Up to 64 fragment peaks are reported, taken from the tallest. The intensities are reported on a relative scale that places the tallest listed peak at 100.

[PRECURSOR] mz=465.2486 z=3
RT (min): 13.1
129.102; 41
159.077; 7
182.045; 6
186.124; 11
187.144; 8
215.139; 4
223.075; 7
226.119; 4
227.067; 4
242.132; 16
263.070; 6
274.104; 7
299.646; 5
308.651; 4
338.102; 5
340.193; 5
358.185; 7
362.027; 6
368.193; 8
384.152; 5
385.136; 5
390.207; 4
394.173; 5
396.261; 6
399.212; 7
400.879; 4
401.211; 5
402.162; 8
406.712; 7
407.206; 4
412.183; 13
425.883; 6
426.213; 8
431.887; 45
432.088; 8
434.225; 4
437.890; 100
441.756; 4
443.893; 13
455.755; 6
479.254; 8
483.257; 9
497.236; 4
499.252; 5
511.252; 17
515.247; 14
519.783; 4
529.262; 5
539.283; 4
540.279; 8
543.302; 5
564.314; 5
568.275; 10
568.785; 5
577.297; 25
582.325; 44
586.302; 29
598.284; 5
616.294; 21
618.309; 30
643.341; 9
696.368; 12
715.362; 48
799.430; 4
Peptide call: ADKPLGPPPSKGET (probable)
Mods: none | Theoretical neutral mass: 1392.7249 Da | Error: -0.7 ppm | Intensity explained: 23% | Bond coverage: 4 of 13 | Taxon: Physcomitrium patens | Order not fixed by the main ion series: A1-G6, P9-S10, K11-T14
Ions assigned: 434.225 y_4, 618.309 y_6 +PS, 715.362 y_7 +P, 358.185 y_7 2+, 406.712 y_8 2+ +P, 582.325 b_6, 340.193 b_7 2+ +P, 426.213 y_9-H2O 2+, 564.314 b_6-H2O, 159.077 a_2, 396.261 KPLG internal, 499.252 PSKGE internal

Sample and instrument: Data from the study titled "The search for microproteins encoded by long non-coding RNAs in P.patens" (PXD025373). Derived from Physcomitrium patens. Recorded for this sample: material: gametophore; extract: endogenous peptides. Protease: none. Setup: Q Exactive HF, HCD.